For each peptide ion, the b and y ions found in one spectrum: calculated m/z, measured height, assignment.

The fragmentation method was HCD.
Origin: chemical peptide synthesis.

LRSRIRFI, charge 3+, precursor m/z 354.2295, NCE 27
m/z 474.299 (999) y7++
m/z 396.248 (500) y6++
m/z 257.166 (250) b4++
m/z 391.759 (250) b6++
m/z 435.271 (250) y3
m/z 548.355 (250) y4

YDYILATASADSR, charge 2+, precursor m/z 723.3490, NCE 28
m/z 891.453 (999) y9
m/z 778.369 (949) y8
m/z 442.161 (649) b3
m/z 707.332 (589) y7
m/z 606.284 (270) y6
m/z 279.098 (250) b2
m/z 535.247 (220) y5
m/z 555.245 (220) b4
m/z 262.151 (210) y2
m/z 1004.537 (200) y10
m/z 668.329 (80) b5
m/z 1167.600 (70) y11
m/z 448.215 (60) y4
m/z 739.366 (50) b6
m/z 377.178 (30) y3
m/z 840.414 (20) b7
m/z 1282.627 (20) y12
m/z 175.119 (10) y1
m/z 584.304 (10) y11++

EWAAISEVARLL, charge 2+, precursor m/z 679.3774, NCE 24
m/z 787.467 (999) y7
m/z 900.551 (380) y8
m/z 1042.625 (300) y10
m/z 971.588 (280) y9
m/z 557.288 (270) b10++
m/z 132.102 (230) y1
m/z 245.186 (230) y2
m/z 571.287 (230) b5
m/z 316.129 (190) b2
m/z 387.166 (180) b3
m/z 458.203 (180) b4
m/z 401.287 (160) y3
m/z 700.435 (160) y6
m/z 472.324 (150) y4
m/z 1113.569 (150) b10
m/z 571.393 (100) y5

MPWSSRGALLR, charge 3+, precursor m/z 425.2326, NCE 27
m/z 571.825 (999) y10++
m/z 523.299 (509) y9++
m/z 430.259 (190) y8++
m/z 175.119 (30) y1
m/z 386.743 (10) y7++

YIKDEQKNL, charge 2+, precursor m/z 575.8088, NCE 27
m/z 874.463 (999) y7
m/z 437.735 (749) y7++
m/z 510.261 (589) b8++
m/z 905.473 (539) b7
m/z 246.145 (330) y2
m/z 277.155 (300) b2
m/z 746.368 (290) y6
m/z 494.277 (210) y8++
m/z 777.378 (190) b6
m/z 453.240 (170) b7++
m/z 649.319 (130) b5
m/z 520.277 (120) b4
m/z 374.240 (110) y3
m/z 631.341 (70) y5
m/z 987.547 (70) y8
m/z 502.298 (60) y4

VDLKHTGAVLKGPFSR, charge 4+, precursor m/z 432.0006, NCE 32
m/z 563.294 (999) y5
m/z 542.642 (430) y15+++
m/z 506.272 (290) y4
m/z 635.357 (280) y12++
m/z 691.389 (260) y6
m/z 409.219 (240) y3
m/z 253.640 (220) y4++
m/z 346.198 (180) y6++
m/z 504.300 (180) y14+++
m/z 215.103 (160) b2
m/z 566.827 (160) y11++
m/z 516.303 (150) y10++
m/z 402.740 (130) y7++
m/z 423.907 (120) y12+++
m/z 175.119 (110) y1
m/z 282.150 (110) y5++
m/z 804.473 (110) y7
m/z 466.605 (100) y13+++
m/z 411.727 (90) b8++
m/z 822.447 (80) b8
m/z 262.151 (70) y2
m/z 452.274 (70) y8++
m/z 487.793 (70) y9++
m/z 461.261 (60) b9++
m/z 699.404 (60) y13++
m/z 407.243 (40) b12+++
m/z 1031.600 (30) y10
m/z 376.208 (20) b7++
m/z 903.541 (20) y8
m/z 921.515 (20) b9
m/z 1132.647 (20) y11
m/z 297.174 (10) b5++
m/z 347.698 (10) b6++
m/z 593.341 (10) b5